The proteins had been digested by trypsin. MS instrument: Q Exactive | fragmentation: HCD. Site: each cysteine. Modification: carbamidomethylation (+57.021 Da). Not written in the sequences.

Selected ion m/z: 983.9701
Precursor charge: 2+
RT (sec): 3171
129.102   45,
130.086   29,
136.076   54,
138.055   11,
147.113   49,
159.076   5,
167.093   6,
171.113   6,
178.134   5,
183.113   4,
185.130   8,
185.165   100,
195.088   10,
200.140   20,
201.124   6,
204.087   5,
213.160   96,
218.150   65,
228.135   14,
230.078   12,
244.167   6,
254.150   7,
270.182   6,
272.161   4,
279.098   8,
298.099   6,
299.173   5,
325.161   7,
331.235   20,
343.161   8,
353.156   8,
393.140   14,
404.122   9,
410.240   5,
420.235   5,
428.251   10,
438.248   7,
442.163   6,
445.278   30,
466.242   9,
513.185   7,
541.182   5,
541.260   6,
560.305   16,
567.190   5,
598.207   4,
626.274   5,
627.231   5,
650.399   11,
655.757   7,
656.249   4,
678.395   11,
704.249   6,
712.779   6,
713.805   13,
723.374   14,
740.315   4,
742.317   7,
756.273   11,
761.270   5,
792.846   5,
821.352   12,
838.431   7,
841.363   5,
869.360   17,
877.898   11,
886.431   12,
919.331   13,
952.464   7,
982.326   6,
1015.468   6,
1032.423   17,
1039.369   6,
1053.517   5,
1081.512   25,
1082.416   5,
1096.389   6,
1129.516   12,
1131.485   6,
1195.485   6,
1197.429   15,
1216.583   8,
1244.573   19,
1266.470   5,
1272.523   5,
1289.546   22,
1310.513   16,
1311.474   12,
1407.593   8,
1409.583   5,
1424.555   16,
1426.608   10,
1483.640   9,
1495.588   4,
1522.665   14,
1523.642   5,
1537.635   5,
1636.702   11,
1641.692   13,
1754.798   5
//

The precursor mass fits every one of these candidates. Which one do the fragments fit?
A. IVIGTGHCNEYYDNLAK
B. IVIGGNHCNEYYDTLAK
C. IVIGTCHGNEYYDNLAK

IVIGTGHCNEYYDNLAK, listed as A.

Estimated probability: 99%
Peak labels:
- y1-18, 129.102
- y1-17, 130.086
- Y immonium, 136.076
- y1, 147.113
- int(GT), 159.076
- int(GH-28), 167.093
- int(IG), 171.113
- int(LA), 185.130
- a2, 185.165
- int(GH), 195.088
- y2-18, 200.140
- y2-17, 201.124
- b2, 213.160
- y2, 218.150
- int(NL), 228.135
- int(DN), 230.078
- int(IGT-18), 254.150
- int(VIG), 270.182
- int(IGT), 272.161
- int(YD), 279.098
- int(HC), 298.099
- int(NLA), 299.173
- y3, 331.235
- int(DNL), 343.161
- int(GTGH), 353.156
- int(YDN), 393.140
- int(CNE), 404.122
- y4-17, 428.251
- int(YYD), 442.163
- y4, 445.278
- int(HCNE), 541.182
- b10^2, 541.260
- y5, 560.305
- int(CNEY), 567.190
- a7, 650.399
- b7, 678.395
- y11^2, 713.805
- y6, 723.374
- y12^2, 742.317
- y13^2, 792.846
- y14^2, 821.352
- b8, 838.431
- y15^2, 877.898
- y7, 886.431
- b9, 952.464
- y8, 1015.468
- a10, 1053.517
- b10, 1081.512
- y9, 1129.516
- a11, 1216.583
- b11, 1244.573
- y10-17, 1272.523
- y10, 1289.546
- y11-17, 1409.583
- y11, 1426.608
- y12, 1483.640
- b13, 1522.665
- b14, 1636.702
- y14, 1641.692
- y15, 1754.798